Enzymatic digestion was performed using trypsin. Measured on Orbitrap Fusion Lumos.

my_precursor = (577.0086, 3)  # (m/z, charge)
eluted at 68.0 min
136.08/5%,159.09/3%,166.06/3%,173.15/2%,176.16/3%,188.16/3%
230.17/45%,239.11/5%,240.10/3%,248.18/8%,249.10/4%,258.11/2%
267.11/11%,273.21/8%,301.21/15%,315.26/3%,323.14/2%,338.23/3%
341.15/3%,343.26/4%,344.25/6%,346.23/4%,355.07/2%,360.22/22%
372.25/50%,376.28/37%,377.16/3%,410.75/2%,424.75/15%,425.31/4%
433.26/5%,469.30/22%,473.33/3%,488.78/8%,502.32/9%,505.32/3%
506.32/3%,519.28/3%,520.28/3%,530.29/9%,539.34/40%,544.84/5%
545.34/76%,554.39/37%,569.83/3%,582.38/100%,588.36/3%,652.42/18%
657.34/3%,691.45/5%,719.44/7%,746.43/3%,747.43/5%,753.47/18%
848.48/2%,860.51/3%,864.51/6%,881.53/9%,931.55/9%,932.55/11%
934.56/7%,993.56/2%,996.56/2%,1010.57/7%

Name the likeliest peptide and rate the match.
[TMT6plex]-AAPIHEQTLYK[TMT6plex] (almost certain, 99%)

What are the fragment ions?
136.08 = immonium Y, 230.17 = cleaved tag, 239.11 = int. HE-CO, 240.10 = int. EQ-H2O, 249.10 = int. HE-H2O, 258.11 = int. EQ, 267.11 = int. HE, 273.21 = a1, 301.21 = b1, 344.25 = a2, 360.22 = b5^2, 372.25 = b2, 376.28 = y1, 424.75 = b6^2, 469.30 = b3, 488.78 = b7^2, 530.29 = b8-H2O^2, 539.34 = y2, 554.39 = a4, 582.38 = b4, 652.42 = y3, 691.45 = a5, 719.44 = b5, 753.47 = y4, 848.48 = b6, 864.51 = y5-NH3, 881.53 = y5, 1010.57 = y6

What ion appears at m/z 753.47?
m/z 753.47 represents y4, namely the last 4 residues (TLYK), charge 1+.

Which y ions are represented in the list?
y1, y2, y3, y4, y5 and y6.

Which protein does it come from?
Large ribosomal subunit protein mL37 (Mrpl37, Q921S7), residues 90 to 100.

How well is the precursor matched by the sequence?
The expected m/z is 577.0065, making the error +3.7 ppm.